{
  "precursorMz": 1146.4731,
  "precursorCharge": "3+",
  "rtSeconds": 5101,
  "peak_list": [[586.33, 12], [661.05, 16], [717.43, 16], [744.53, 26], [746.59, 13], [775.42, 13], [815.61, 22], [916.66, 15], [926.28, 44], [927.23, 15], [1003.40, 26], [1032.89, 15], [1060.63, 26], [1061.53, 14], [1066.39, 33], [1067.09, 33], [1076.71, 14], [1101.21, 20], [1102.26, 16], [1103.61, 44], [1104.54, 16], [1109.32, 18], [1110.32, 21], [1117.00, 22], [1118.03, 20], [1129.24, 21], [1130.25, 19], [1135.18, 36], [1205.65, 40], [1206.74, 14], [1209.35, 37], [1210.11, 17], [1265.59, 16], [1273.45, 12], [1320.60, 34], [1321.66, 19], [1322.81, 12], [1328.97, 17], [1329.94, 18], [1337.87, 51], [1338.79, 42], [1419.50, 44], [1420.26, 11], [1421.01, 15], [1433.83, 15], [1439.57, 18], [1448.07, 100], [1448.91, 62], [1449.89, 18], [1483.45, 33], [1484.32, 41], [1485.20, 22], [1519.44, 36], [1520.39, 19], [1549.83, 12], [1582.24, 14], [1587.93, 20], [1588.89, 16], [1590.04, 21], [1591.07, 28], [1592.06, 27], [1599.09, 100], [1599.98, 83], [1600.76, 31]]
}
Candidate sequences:
#1 IQC[Carbamidomethyl]AAGYEQSEHNVC[Propionamide]QDIDEC[Carbamidomethyl]TAGTHNC[Carbamidomethyl]R (more likely than not)
Fragment annotation: 586.33: y4; 744.53: y6; 815.61: y7; 916.66: y8; 1076.71: y9; 1205.65: y10; 1320.60: y11; 661.05: y11 2+; 1433.83: y12; 717.43: y12 2+; 926.28: y15 2+; 1032.89: y17 2+; 1101.21: y18 2+; 1209.35: y20 2+; 1273.45: y21 2+; 1337.87: y22 2+; 1419.50: y23 2+; 1448.07: y24 2+; 1483.45: y25 2+; 1599.09: y27 2+; 1066.39: y27 3+; 1587.93: b14; 1117.00: b19 2+; 1003.40: b17 2+ or b9-H2O; 1206.74: y10 M+1; 1321.66: y11 M+1; 1588.89: b14 M+1

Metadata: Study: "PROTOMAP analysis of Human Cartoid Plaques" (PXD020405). Derived from Homo sapiens. Experimental condition: material: carotid atherosclerotic plaque tissue; clinical group: carotid atherosclerosis; method: SDS-PAGE in-gel tryptic digest, label-free LC-MS/MS; fraction: gel band 10. The protease used was trypsin. For these spectra the fragmentation method was CID. Fragment m/z values are accurate only to about 0.5.